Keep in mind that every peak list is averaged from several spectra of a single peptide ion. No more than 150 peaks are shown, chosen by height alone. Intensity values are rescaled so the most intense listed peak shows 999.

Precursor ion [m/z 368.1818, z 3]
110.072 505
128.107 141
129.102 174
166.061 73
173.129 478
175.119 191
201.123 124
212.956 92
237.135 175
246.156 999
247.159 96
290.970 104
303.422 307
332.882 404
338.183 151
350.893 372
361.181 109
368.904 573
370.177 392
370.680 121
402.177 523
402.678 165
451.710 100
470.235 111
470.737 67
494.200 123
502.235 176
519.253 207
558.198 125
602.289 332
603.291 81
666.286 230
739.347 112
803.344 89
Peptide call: VTVHM(+15.99)SADAR [0.99]
Mods: oxidation on M5; Elemental formula: C44H75N15O16S; Monoisotopic mass: 1101.5237 Da; Share of listed intensity explained: 69%; Backbone bonds with an ion: 8 of 9
Explained peaks:
y1	175.119
y2	246.156
y3	361.181
y5	519.253
y6	666.286
y7	803.344
y7^2	402.177
y8^2	451.710
y9^2	502.235
b2	201.123
y6-CH4SO	602.289
y7-CH4SO	739.347
y7-CH4SO^2	370.177
y9-CH4SO^2	470.235
a2	173.129
int. VH	237.135
int. TVH	338.183
immonium H	110.072
y2 13C	247.159
y7-CH4SO^2 13C	370.680
y7^2 13C	402.678
y9-CH4SO^2 13C	470.737
y6-CH4SO 13C	603.291

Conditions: Sample organism: Escherichia coli. How were the ions fragmented? By HCD.